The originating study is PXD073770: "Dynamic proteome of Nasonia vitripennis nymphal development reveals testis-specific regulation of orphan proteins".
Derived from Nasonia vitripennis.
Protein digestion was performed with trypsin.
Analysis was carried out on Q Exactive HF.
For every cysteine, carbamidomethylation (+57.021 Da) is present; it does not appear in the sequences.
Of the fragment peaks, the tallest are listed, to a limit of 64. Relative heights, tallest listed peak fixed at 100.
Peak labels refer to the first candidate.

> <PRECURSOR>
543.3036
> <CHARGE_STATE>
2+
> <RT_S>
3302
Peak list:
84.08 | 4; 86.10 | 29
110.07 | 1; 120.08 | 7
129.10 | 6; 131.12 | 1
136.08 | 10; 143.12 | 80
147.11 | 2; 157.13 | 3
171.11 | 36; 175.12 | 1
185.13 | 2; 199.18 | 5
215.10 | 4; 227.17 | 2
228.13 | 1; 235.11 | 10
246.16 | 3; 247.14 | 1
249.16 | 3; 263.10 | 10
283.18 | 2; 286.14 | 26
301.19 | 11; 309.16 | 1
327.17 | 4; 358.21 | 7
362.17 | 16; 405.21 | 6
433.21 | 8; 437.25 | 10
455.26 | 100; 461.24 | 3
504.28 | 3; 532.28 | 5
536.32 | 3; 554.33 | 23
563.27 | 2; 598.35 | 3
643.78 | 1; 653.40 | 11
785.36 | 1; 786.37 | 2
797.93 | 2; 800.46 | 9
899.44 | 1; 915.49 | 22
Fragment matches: 147.11 y1, 301.19 y3, 358.21 y4, 455.26 y5, 228.13 y5++, 554.33 y6, 653.40 y7, 800.46 y8, 915.49 y9, 171.11 b2, 286.14 b3, 433.21 b4, 532.28 b5, 129.10 y1-H2O, 283.18 y3-H2O, 143.12 a2, 405.21 a4, 504.28 a5, 215.10 internal-VD, 235.11 internal-DF-CO, 247.14 internal-FV, 263.10 internal-DF, 309.16 internal-PGPG, 362.17 internal-VDF, 461.24 internal-VDFV, 84.08 imm K-NH3, 120.08 imm F
Best candidate: AVDFVVPGPGK (firm)
Modifications: none; Formula: C51H80N12O14; Calculated monoisotopic mass: 1084.5917 Da; Error: +0.9 ppm; Intensity explained: 82%; Bonds covered: 8 of 10; Protein match: Isocitrate dehydrogenase [NADP] (A0A7M7GAJ9); Location: 211-221; Precursor neutral mass: 1084.593 Da; Stretches of unproven order: A1-V2, P9-G10